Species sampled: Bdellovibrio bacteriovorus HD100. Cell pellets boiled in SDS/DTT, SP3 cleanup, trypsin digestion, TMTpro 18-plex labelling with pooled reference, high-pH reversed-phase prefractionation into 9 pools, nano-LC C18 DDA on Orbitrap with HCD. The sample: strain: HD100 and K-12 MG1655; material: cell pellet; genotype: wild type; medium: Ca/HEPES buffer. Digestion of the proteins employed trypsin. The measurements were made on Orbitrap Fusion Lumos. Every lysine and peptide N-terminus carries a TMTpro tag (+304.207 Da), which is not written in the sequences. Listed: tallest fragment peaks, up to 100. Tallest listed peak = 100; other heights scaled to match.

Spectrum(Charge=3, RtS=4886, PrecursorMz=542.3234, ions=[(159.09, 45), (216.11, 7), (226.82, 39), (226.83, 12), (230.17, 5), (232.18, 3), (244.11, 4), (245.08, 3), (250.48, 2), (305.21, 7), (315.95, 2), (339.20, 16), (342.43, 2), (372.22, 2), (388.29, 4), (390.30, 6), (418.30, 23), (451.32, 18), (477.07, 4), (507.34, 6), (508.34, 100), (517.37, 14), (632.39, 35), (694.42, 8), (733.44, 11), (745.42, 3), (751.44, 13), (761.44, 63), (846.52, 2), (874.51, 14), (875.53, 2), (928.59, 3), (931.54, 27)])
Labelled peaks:
451.32: y1 +K
508.34: y2 +G
694.42: y3 +W
751.44: y4 +G
418.30: b1 +I
517.37: b2 +V
632.39: b3 +D
761.44: b4 +E
874.51: b5 +L
931.54: b6 +G
339.20: y3-NH3++
390.30: a1
733.44: a4
846.52: a5
216.11: int. GW-CO
244.11: int. GW
245.08: int. DE
159.09: imm. W
305.21: whole tag
Rank 1: IVDELGWGK
Probability correct: 99%
Could also be: none
Elemental formula: C63[13C]14H123N13[15N]4O20 | Calculated monoisotopic mass: 1623.9481 Da | Error: +0.1 ppm | Bond coverage: 8 of 8 | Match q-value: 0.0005 | Organism: Bdellovibrio bacteriovorus